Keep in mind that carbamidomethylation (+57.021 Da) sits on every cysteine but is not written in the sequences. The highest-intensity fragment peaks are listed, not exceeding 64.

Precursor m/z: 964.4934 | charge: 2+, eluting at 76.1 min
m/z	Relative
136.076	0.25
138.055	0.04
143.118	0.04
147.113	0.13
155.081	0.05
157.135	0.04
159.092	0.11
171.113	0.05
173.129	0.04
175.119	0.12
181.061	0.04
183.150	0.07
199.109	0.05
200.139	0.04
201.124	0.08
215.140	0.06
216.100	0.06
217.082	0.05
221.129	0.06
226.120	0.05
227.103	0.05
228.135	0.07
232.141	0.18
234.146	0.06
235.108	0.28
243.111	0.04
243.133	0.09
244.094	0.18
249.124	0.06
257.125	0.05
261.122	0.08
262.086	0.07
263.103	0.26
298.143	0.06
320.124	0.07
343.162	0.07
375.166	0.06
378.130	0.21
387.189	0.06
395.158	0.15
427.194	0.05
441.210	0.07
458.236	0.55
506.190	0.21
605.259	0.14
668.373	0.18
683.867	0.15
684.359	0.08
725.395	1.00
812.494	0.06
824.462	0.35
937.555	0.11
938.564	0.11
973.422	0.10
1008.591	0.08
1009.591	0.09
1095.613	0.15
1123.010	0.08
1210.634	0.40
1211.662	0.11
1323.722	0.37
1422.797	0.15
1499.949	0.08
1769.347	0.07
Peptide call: DFDQVLDSALVGPIPEGR, 0.99
Mods: none
Chemical formula: C85H134N22O29
Precursor mass error: +1.8 ppm
Share of listed intensity explained: 69%
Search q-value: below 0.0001
Precursor neutral mass: 1926.972 Da
Residues the ladder does not order: D1-F2, P13-I14, P15-E16
Labelled peaks: {"155.081": "int. GP", "175.119": "y1", "199.109": "int. PE-CO", "200.139": "int. QV-CO", "216.100": "int. DQ-CO", "227.103": "int. PE", "228.135": "int. QV", "232.141": "y2", "235.108": "a2", "244.094": "int. DQ", "263.103": "b2", "343.162": "int. DQV", "378.130": "b3", "387.189": "int. LDSA", "441.210": "y4-NH3", "458.236": "y4", "506.190": "b4", "605.259": "b5", "668.373": "y6", "725.395": "y7", "824.462": "y8", "937.555": "y9", "938.564": "y9 isotope", "973.422": "b9-H2O", "1008.591": "y10", "1009.591": "y10 isotope", "1095.613": "y11", "1210.634": "y12", "1323.722": "y13", "1422.797": "y14"}

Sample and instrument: The digest was prepared with trypsin. Which fragmentation method? HCD.